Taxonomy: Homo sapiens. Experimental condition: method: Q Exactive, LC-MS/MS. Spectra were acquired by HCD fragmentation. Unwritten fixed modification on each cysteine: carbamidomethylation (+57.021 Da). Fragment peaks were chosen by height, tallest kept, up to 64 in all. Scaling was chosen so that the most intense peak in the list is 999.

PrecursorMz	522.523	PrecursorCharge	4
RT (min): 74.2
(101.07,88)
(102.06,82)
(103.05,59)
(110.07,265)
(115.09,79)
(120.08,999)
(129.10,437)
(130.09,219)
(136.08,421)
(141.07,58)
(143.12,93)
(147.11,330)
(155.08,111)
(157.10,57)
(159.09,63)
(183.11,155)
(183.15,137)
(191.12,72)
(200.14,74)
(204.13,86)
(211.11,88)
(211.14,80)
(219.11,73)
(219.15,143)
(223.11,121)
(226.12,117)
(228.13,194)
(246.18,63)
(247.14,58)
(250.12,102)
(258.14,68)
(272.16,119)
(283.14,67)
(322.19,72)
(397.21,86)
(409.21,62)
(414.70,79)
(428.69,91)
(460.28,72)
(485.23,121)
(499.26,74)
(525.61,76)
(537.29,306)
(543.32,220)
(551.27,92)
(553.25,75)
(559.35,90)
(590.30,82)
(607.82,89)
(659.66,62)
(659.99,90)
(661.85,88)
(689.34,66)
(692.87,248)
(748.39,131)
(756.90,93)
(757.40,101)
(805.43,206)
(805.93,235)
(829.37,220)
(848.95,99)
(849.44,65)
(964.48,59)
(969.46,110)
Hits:
1. LNYSPQGILHTRGPDQYK (very high, 99%)
Mods: none
Molecular formula: C93H143N27O28
Calculated monoisotopic mass: 2086.0596 Da
Share of listed intensity explained: 44%
Cleavages seen: 9 of 17
Neutral mass: 2086.063 Da
Interpreted peaks: 147.11: y(1) | 964.48: y(8) | 551.27: y(9)^2 | 607.82: y(10)^2 | 692.87: y(12)^2 | 756.90: y(13)^2 | 805.43: y(14)^2 | 537.29: y(14)^3 | 848.95: y(15)^2 | 228.13: b(2) | 129.10: y(1)-18 | 130.09: y(1)-17 | 748.39: y(13)-17^2 | 211.11: b(2)-17 | 200.14: a(2) | 283.14: internal PQG | 101.07: imm. Q | 110.07: imm. H | 136.08: imm. Y | 757.40: y(13)^2 isotope | 805.93: y(14)^2 isotope